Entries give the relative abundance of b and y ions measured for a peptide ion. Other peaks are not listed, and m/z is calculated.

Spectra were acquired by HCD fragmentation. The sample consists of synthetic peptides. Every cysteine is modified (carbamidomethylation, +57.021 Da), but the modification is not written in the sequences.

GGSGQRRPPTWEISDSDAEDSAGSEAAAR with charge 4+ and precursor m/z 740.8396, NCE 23
175.1190 30 y1
246.1561 45 y2
317.1932 72 y3
366.6854 15 y8++
388.2303 151 y4
410.2014 30 y9++
467.7149 14 y10++
497.7625 8 b10++
517.2729 119 y5
532.2361 12 y11++
571.2764 21 b16+++
590.8021 6 b11++
604.3049 185 y6
609.6187 66 b17+++
633.2978 97 b18+++
655.3234 86 b12++
661.3264 999 y7
676.3120 58 b19+++
711.8655 202 b13++
714.6543 41 b20+++
732.3635 251 y8
743.6650 90 b21+++
755.3815 71 b14++
767.3440 15 b22+++
786.3511 21 b23+++
812.8950 173 b15++
815.3618 12 b24+++
819.3955 153 y9
856.4109 107 b16++
882.0551 9 b26+++
901.4182 9 y25+++
913.9244 628 b17++
934.4225 156 y10
949.4360 552 y27+++
949.4430 552 b18++
1013.9643 235 b19++
1063.4651 54 y11
1071.4778 165 b20++
1114.9938 45 b21++
1150.5123 27 b22++
1179.0231 12 b23++

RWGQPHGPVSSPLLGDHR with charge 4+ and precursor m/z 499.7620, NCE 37
175.1190 317 y1
299.1588 49 y5++
312.1779 999 y2
381.6934 104 b6++
400.2092 43 b3
410.2041 336 b7++
458.7305 169 b8++
484.2263 408 y4
508.2647 328 b9++
528.2678 242 b4
551.7807 54 b10++
595.2967 213 b11++
597.3104 437 y5
625.3205 48 b5
686.3600 75 y13++
710.3944 111 y6
762.3794 183 b6
819.4009 125 b7

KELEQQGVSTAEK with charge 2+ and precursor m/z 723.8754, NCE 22
147.1128 621 y1
258.1448 457 b2
276.1554 442 y2
347.1925 263 y3
371.2289 304 b3
448.2402 279 y4
500.2715 792 b4
535.2722 999 y5
628.3301 307 b5
634.3406 144 y6
650.8226 215 b12++
659.8279 479 y12++
691.3621 887 y7
756.3887 482 b6
819.4207 565 y8
912.4785 537 b8
947.4792 803 y9
999.5106 179 b9
1076.5219 450 y10
1100.5582 222 b10
1189.6060 928 y11
1300.6379 706 b12
1318.6486 875 y12